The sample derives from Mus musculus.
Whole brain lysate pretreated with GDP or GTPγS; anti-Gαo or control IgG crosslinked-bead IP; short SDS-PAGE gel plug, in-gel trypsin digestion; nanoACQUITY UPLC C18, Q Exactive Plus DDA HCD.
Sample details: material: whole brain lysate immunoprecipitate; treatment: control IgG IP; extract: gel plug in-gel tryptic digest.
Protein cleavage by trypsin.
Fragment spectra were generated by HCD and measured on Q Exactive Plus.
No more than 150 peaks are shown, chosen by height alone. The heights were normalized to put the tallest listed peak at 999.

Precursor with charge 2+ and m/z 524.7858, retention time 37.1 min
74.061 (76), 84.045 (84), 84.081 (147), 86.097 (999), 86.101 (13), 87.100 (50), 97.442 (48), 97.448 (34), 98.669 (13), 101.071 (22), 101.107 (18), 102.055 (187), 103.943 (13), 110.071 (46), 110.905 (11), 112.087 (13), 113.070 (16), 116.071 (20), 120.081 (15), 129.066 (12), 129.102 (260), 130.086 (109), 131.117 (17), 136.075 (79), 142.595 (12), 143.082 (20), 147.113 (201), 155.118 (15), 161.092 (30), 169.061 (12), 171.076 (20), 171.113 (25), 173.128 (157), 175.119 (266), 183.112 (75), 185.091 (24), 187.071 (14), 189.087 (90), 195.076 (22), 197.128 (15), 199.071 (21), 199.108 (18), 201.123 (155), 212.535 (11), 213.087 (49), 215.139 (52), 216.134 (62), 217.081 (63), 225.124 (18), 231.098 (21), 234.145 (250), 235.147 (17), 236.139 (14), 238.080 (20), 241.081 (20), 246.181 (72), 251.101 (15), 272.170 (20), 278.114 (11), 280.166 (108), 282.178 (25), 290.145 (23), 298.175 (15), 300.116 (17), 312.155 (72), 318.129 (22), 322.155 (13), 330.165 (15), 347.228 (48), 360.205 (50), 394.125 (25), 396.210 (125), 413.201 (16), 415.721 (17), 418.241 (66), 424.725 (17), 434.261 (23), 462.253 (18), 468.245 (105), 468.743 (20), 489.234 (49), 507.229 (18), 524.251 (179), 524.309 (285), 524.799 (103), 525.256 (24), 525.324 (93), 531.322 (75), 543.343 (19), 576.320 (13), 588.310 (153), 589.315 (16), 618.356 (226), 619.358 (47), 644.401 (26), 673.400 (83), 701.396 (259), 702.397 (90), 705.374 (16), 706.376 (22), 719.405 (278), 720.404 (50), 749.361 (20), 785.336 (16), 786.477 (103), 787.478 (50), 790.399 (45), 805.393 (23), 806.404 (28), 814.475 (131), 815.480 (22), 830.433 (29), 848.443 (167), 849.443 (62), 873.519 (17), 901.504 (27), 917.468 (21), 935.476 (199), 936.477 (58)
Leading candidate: LSETSIKDR (confident)
Elemental formula: C43H77N13O17
Calculated monoisotopic mass: 1047.5560 Da
Matched intensity: 55%
Bonds covered: 8 of 8
Precursor neutral mass: 1047.557 Da
Residues the ladder does not order: none
Matched peaks: imm. T (74.061), imm. E-H2O (84.045), imm. K-NH3 (84.081), imm. L/I (86.097), imm. L/I M+1 (87.100), imm. K (101.107), imm. E (102.055), imm. R-NH3 (112.087), internal TS-CO (161.092), internal TS-H2O (171.076), a2 (173.128), y1 (175.119), b2-H2O (183.112), internal TS (189.087), internal SE-H2O (199.071), b2 (201.123), internal ET-H2O (213.087), internal SE (217.081), internal ET (231.098), y2 (290.145), internal SET-H2O (300.116), b3-H2O (312.155), internal SET (318.129), b3 (330.165), y6++ (360.205), b4-H2O (413.201), y7-H2O++ (415.721), y3 (418.241), y7++ (424.725), y8++ (468.245), y8++ M+1 (468.743), y4 (531.322), y5 (618.356), y5 M+1 (619.358), y6-H2O (701.396), y6-H2O M+1 (702.397), y6 (719.405), y6 M+1 (720.404), y7-H2O (830.433), y7 (848.443), y7 M+1 (849.443), y8-H2O (917.468), y8 (935.476), y8 M+1 (936.477)